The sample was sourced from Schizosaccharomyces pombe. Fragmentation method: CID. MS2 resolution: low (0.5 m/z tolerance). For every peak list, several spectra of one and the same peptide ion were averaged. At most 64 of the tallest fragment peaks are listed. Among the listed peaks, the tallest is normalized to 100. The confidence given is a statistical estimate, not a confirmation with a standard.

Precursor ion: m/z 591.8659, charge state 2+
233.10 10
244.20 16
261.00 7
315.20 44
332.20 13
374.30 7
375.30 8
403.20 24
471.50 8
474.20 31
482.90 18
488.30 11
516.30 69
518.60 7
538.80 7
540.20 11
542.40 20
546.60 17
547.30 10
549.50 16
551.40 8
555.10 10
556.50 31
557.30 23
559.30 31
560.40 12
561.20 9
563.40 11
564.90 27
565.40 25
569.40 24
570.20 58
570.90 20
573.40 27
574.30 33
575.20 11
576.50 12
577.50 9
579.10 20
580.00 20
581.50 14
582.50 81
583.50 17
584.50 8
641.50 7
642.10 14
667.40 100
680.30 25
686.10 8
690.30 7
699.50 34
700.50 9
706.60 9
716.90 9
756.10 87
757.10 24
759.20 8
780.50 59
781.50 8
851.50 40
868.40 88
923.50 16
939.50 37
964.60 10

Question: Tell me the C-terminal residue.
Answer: Lysine (K).

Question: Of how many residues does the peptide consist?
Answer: Peptide length = 12 residues.

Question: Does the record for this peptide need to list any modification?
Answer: The answer is no.

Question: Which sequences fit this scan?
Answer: AFIALAPAIAPK
Confidence in the match: near certain, 99%
Next best: n/a

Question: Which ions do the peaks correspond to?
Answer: 667.40 y7+, 868.40 b9+, 582.50 precursor-H2O++, 516.30 b5+, 780.50 y8+, 315.20 y3+, 851.50 y9+, 939.50 b10+, 556.50 y11++, 569.40 b6-H2O+, 403.20 b4+, 482.90 y10++, 244.20 y2+, 332.20 b3+, 488.30 a5+, 964.60 y10+, 781.50 y8+ isotope, 375.30 a4+

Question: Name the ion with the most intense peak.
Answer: Identity of m/z 667.40: y7+ - the last 7 residues (APAIAPK), charge 1+.

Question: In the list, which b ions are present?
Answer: b3, b4, b5, b9 and b10.

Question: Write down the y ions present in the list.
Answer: y2, y3, y7, y8, y9, y10 and y11.